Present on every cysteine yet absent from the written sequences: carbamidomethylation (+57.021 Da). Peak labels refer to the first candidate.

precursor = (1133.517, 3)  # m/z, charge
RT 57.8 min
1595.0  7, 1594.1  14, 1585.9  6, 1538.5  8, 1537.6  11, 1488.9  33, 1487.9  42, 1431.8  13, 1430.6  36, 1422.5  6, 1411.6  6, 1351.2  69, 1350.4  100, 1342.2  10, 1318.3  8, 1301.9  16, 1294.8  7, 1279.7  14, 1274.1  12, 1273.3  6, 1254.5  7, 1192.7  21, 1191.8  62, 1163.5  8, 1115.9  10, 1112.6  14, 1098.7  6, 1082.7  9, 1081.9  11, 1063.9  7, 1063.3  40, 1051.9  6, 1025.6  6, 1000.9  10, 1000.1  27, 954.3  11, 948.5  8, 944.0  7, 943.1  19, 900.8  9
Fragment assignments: 948.5 y9; 1063.3 y10 +D; 943.1 y17^2; 1000.1 y18^2 +N; 1081.9 y19^2 +Y; 1191.8 y21^2 +GY; 1273.3 y22^2 +Y; 1301.9 y23^2 +G; 1350.4 y24^2 +P; 900.8 y24^3; 1487.9 y26^2 +DC; 1537.6 y27^2 +V; 1594.1 y28^2 +L
Likeliest peptide: IVLVDCPGYGYYNPM(+15.99)ETPHLDAENAVASMR (confidence 75%); IVLVDCPGYGYYNPMETPHLDAENAVASM(+15.99)R (confidence 15%)
Protein: G domain-containing protein (Tb08.26A17.870, Q57XB3); Residues: 293-322; Observed mass: 3397.529 Da

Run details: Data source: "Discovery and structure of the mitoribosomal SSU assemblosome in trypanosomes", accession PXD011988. Sample organism: Trypanosoma brucei brucei TREU927. Affinity-purified small subunit assembly intermediate of the Trypanosoma brucei mitochondrial ribosome was analysed by LC-MS/MS to inventory mitoribosomal proteins and maturation factors. The inventory supported a cryo-EM structure. No comparison groups are designed. Conditions of this sample: strain: TREU927; material: affinity-purified mitoribosomal small subunit assembly intermediate. The peptides come from proteins digested with trypsin. The mass spectrometer used for acquisition was LTQ Orbitrap Elite. Fragment masses are of low resolution, good to about 0.5 m/z.